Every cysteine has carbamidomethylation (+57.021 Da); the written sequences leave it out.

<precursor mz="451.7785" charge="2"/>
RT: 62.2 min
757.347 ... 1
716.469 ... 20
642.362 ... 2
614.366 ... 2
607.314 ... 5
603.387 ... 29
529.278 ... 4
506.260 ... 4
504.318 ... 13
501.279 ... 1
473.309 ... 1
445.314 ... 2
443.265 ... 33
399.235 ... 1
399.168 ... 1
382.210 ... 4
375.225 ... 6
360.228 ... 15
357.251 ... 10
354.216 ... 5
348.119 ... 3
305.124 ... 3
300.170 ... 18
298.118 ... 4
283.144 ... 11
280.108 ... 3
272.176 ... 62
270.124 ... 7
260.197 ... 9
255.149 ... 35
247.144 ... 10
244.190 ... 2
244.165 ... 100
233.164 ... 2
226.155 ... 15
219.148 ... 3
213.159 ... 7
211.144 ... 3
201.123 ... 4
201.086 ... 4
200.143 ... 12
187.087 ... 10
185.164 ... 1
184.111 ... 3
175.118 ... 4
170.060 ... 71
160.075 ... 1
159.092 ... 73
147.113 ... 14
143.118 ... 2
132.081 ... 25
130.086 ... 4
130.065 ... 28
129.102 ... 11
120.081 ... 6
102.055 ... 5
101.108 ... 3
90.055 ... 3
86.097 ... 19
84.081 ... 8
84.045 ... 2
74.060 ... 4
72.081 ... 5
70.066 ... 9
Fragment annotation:
70.066 → Imm-P
72.081 → Imm-V
84.081 → Imm-K-NH3
86.097 → Imm-L/I
101.108 → Imm-K
120.081 → Imm-F
129.102 → y1-H2O
130.086 → y1-NH3
147.113 → y1
159.092 → Imm-W
185.164 → int. LV-CO
211.144 → int. LP
213.159 → int. LV
219.148 → int. VF-CO
226.155 → y2-H2O
244.165 → y2
247.144 → int. VF
272.176 → a2
300.170 → b2
357.251 → y3
360.228 → int. LVF
399.235 → b3
443.265 → p-NH3 2+
473.309 → int. LVFL
504.318 → y4
603.387 → y5
716.469 → y6
Call: WLVFLPK (very high)
Modifications: none
Molecular formula: C48H71N9O8
Error: -0.1 ppm
Intensity explained: 63%
Cleavages seen: 6 of 6
Observed mass: 901.542 Da
Residues the ladder does not order: none

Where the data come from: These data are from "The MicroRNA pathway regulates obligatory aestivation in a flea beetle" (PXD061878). The biological source of the sample is Psylliodes chrysocephalus. Recorded for this sample: material: whole body, adult females (pool of 4). Protein digestion was performed with trypsin. MS instrument: Q Exactive | fragmentation: HCD.